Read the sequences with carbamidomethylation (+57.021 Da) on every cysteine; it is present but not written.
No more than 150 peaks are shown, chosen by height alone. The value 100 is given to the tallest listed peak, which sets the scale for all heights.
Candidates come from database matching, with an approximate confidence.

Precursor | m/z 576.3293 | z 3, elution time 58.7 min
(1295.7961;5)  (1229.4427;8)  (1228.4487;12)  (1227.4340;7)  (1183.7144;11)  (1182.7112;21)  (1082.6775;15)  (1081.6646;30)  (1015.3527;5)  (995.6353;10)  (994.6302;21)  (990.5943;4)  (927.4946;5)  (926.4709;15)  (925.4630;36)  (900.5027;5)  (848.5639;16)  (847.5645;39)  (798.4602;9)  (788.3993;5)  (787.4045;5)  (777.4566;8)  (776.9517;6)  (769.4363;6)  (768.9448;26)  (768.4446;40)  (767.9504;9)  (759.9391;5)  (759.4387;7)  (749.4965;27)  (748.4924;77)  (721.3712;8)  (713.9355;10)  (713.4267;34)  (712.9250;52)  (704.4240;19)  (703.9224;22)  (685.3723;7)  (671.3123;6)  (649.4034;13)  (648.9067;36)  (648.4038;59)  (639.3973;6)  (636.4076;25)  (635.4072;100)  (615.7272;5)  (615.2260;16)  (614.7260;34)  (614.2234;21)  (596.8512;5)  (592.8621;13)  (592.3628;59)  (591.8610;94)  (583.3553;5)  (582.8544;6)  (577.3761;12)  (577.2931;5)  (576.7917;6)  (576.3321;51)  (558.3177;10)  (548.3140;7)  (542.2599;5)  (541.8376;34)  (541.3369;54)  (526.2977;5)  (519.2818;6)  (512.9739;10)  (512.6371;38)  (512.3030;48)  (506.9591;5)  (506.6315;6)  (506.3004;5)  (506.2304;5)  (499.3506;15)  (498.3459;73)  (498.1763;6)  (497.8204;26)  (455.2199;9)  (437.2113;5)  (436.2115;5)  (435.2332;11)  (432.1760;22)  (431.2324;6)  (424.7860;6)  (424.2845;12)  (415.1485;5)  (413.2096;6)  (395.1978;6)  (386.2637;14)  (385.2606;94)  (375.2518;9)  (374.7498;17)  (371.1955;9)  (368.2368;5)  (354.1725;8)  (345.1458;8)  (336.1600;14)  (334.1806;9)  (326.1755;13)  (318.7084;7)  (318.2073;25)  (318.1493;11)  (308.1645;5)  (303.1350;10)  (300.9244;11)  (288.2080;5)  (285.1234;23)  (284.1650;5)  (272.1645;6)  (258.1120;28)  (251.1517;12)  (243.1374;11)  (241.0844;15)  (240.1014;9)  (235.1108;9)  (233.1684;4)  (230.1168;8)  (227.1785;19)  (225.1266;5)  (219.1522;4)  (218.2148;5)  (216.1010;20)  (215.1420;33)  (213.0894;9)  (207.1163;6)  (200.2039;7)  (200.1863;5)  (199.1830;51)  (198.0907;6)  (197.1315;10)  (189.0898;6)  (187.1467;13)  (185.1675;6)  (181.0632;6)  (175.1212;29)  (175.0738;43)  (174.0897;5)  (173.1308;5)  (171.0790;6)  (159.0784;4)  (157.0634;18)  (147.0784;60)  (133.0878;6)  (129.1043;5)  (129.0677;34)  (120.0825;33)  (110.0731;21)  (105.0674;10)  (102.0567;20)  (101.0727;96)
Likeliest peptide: SSQELTSFVLHLPIR
Confidence in the match: very high, 99%
Next best: none close
Calculated monoisotopic mass: 1725.9414 Da; Precursor mass error: +14.3 ppm; Intensity explained: 73%; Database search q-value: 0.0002; Protein's organism: Carnobacterium maltaromaticum; Measured neutral mass: 1725.966 Da; Residues whose order the peaks leave open: none
Identified fragments: 101.0727 (Imm-Q), 102.0567 (Imm-E), 110.0731 (Imm-H), 120.0825 (Imm-F), 147.0784 (a2+), 157.0634 (b2-H2O+), 171.0790 (TS-H2O internal), 175.0738 (b2+), 175.1212 (y1+), 187.1467 (LT-CO internal), 189.0898 (TS internal), 197.1315 (LT-H2O internal), 198.0907 (SQ-H2O internal), 207.1163 (SF-CO internal), 215.1420 (LT internal), 216.1010 (SQ internal), 225.1266 (EL-H2O internal), 230.1168 (QE-CO internal), 235.1108 (SF internal), 240.1014 (QE-H2O internal), 243.1374 (EL internal), 251.1517 (LH internal), 258.1120 (QE internal), 285.1234 (b3-H2O+), 288.2080 (y2+), 303.1350 (b3+), 318.1493 (TSF-H2O internal), 318.2073 (y5++), 318.7084 (y5++ isotope), 334.1806 (SFV internal), 336.1600 (TSF internal), 345.1458 (SQE internal), 368.2368 (y3-NH3+), 371.1955 (QEL internal), 374.7498 (y6++), 375.2518 (y6++ isotope), 385.2606 (y3+), 386.2637 (y3+ isotope), 415.1485 (b4-NH3+), 424.2845 (y7++), 424.7860 (y7++ isotope), 432.1760 (b4+), 497.8204 (y8++), 498.3459 (y4+), 499.3506 (y4+ isotope), 541.3369 (y9++), 541.8376 (y9++ isotope), 576.3321 (parent+++), 582.8544 (y10-H2O++), 583.3553 (y10-H2O++ isotope), 591.8610 (y10++), 592.3628 (y10++ isotope), 592.8621 (y10++ 2nd isotope), 635.4072 (y5+), 636.4076 (y5+ isotope), 639.3973 (y11-H2O++), 648.4038 (y11++), 648.9067 (y11++ isotope), 649.4034 (y11++ 2nd isotope), 703.9224 (y12-H2O++), 704.4240 (y12-H2O++ isotope), 712.9250 (y12++), 713.4267 (y12++ isotope), 748.4924 (y6+), 749.4965 (y6+ isotope), 767.9504 (y13-H2O++), 768.4446 (y13-NH3++), 768.9448 (y13-NH3++ isotope), 776.9517 (y13++), 777.4566 (y13++ isotope), 847.5645 (y7+), 848.5639 (y7+ isotope), 994.6302 (y8+), 995.6353 (y8+ isotope), 1081.6646 (y9+), 1082.6775 (y9+ isotope), 1182.7112 (y10+), 1183.7144 (y10+ isotope), 1295.7961 (y11+)

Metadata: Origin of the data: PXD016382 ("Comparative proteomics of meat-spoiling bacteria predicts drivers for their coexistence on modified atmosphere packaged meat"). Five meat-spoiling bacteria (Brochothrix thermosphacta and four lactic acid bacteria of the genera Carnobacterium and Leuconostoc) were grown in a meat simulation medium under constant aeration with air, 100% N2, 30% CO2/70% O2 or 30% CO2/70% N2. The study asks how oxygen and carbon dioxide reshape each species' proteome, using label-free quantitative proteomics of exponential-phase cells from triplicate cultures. Experimental condition: material: bacterial cells; medium: meat simulation medium; time: exponential growth phase. Cleaved with trypsin. Fragmentation was carried out by HCD, with Q Exactive HF-X as the instrument.